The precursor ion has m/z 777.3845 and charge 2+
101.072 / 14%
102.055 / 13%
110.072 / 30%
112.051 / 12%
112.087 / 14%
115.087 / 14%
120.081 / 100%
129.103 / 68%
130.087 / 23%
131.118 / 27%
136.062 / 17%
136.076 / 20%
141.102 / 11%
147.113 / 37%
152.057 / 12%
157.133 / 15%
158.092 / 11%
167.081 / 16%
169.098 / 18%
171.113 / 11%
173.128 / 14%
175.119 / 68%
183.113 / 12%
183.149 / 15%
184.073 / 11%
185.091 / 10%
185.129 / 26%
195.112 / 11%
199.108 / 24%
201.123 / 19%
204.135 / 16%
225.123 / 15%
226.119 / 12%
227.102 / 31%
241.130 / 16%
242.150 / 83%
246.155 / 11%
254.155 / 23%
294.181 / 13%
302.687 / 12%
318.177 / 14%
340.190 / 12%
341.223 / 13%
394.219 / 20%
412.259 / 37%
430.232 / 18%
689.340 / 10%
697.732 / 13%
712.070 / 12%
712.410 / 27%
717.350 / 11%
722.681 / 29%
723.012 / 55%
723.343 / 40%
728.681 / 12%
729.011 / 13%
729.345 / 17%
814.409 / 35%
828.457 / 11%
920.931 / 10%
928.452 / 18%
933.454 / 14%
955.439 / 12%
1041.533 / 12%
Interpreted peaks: {"y1": 147.113, "y2": 204.135, "y3": 318.177, "y6": 689.340, "y8": 933.454, "b2": 242.150, "b3": 341.223, "y1-H2O": 129.103, "y1-NH3": 130.087, "b2-NH3": 225.123, "immonium Q": 101.072, "immonium F": 120.081}
Match: LQVLS[Phospho]PFNAWNGK - very likely, 90%
Share of listed intensity explained: 29% | Backbone bonds with an ion: 7 of 12 | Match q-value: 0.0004

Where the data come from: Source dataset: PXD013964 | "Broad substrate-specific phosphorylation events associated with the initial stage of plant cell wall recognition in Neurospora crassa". Sample: Neurospora crassa. Sample details: strain: FGSC 2489; genotype: wild type; medium: Vogel's salts, pre-grown on 2% sucrose; treatment: D-galacturonic acid + L-rhamnose; dose: 1 mM each; time: 2 minute; extract: IMAC phosphopeptide enrichment. Digested with trypsin. Instrument: Q Exactive.